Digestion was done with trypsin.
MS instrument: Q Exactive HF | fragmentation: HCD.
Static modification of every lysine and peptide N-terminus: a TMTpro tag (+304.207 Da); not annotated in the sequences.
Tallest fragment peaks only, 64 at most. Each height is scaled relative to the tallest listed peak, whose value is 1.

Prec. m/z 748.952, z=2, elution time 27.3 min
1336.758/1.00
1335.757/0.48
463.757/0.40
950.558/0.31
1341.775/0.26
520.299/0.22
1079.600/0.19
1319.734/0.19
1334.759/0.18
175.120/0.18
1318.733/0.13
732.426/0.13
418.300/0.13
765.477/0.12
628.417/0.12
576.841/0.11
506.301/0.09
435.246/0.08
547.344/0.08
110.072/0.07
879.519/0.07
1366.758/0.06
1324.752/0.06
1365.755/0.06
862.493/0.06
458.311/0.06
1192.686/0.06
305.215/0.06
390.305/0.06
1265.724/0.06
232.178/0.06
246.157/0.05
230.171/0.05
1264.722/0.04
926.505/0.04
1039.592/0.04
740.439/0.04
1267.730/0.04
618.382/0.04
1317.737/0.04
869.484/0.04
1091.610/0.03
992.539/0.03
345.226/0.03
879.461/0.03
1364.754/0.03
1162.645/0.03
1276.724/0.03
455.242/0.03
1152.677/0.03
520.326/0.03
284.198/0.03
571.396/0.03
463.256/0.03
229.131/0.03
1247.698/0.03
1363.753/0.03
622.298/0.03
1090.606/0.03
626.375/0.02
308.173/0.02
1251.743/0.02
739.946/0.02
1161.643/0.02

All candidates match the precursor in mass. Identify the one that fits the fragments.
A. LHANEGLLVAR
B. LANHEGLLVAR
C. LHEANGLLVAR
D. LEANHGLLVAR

Choice D (LEANHGLLVAR). Matched b and y ions by option: 19 for A, 19 for B, 18 for C and 24 for D.

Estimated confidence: 0.99
Peaks accounted for:
imm H: 110.07
y1: 175.12
y2-NH3: 229.13
y2: 246.16
internal GLL: 284.20
tag ion: 305.22
internal HGL: 308.17
y3: 345.23
a1: 390.31
b1: 418.30
b5^2+: 435.25
b6-NH3^2+: 455.24
y4: 458.31
b6^2+: 463.76
b7^2+: 520.30
b2: 547.34
y5: 571.40
b8^2+: 576.84
b3: 618.38
b9^2+: 626.38
y6: 628.42
b4: 732.43
precursor-H2O^2+: 739.95
precursor-NH3^2+: 740.44
y7: 765.48
y8-NH3: 862.49
b5: 869.48
y8: 879.52
b6: 926.51
y9: 950.56
b7: 1039.59
y10: 1079.60
b8: 1152.68
b9: 1251.74